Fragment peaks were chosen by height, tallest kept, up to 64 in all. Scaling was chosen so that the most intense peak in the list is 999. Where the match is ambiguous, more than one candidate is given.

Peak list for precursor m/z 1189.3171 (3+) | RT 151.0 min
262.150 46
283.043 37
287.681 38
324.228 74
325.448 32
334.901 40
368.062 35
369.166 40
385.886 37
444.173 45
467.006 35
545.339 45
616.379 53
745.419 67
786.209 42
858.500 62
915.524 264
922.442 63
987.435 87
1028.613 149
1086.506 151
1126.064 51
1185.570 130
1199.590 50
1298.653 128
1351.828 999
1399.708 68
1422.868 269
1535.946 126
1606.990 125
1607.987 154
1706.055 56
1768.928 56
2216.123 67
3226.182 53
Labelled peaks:
* 262.150 = y_2 +SR
* 545.339 = y_5 +GLL
* 616.379 = y_6 +A
* 745.419 = y_7 +E
* 858.500 = y_8 +I
* 915.524 = y_9 +G
* 1028.613 = y_10 +L
* 1351.828 = y_13 +PLL
* 1422.868 = y_14 +A
* 1535.946 = y_15 +L
* 1606.990 = y_16 +A
* 1706.055 = y_17 +V
* 987.435 = b_9
* 1086.506 = b_10 +V
* 1185.570 = b_11 +V
* 1298.653 = b_12 +L
* 1399.708 = b_13 +T
* 324.228 = internal PLL
* 1607.987 = y_16 13C
Putative IDs:
#1 VTEDAREEGVVLTSDGTTVALAPLLLGIEAGLLSR (prob. 0.99)
Monoisotopic mass: 3564.9251 Da
Mass error: +1.2 ppm
Share of listed intensity explained: 81%
Backbone bonds with an ion: 17 of 34
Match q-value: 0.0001
Protein: Peptidoglycan recognition protein 6 (PGLYRP2, A0A671Y513)
Residues: 93-127
Organism: Sparus aurata

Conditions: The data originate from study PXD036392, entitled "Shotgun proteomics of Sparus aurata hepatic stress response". Species sampled: Sparus aurata. Sample details: material: liver; trial: overcrowding; time: 54 days. Proteins were cut into peptides with trypsin. Acquisition instrument: Q Exactive.